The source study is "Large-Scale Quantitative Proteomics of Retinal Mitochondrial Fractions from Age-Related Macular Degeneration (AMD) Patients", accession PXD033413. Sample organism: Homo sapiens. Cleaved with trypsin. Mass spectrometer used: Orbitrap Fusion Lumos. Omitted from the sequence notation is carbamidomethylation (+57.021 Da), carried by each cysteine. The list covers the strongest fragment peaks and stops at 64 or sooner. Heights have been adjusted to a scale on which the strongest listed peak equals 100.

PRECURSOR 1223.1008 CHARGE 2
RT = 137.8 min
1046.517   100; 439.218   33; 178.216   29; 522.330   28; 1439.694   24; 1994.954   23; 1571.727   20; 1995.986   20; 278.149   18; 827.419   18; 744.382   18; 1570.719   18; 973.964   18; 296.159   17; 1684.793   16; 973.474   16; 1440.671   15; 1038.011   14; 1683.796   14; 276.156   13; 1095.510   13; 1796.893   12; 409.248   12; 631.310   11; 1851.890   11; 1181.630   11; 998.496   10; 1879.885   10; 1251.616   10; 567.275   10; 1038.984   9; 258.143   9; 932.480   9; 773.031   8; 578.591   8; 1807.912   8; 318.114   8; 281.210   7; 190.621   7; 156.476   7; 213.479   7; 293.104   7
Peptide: [Gln->pyro-Glu]-QEIPPTLLMGMRPLCSAQYEK (confidence 99%)
Modified residues: cyclisation to pyroglutamate on the N-terminus
Elemental formula: C107H173N27O32S3
Mass error: -1.3 ppm
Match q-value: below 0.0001
From protein: Palmitoyl thioesterase CPT1C (CPT1C, Q8TCG5)
Precursor neutral mass: 2444.187 Da
Residues the ladder does not order: Q1-I3, P5-T6, G10-M11, P13-S16, E20-K21
Assignments:
m/z 258.143: y2-H2O
m/z 276.156: y2
m/z 278.149: PPT-H2O internal
m/z 296.159: PPT internal
m/z 439.218: y3
m/z 522.330: PPTLL internal
m/z 567.275: y4
m/z 631.310: b6-H2O
m/z 744.382: b7-H2O
m/z 1038.011: y18-NH3++
m/z 1046.517: y18++
m/z 1095.510: y9
m/z 1251.616: y10
m/z 1439.694: y12
m/z 1570.719: y13
m/z 1571.727: y13 isotope
m/z 1683.796: y14
m/z 1684.793: y14 isotope
m/z 1796.893: y15
m/z 1807.912: b16
m/z 1994.954: y17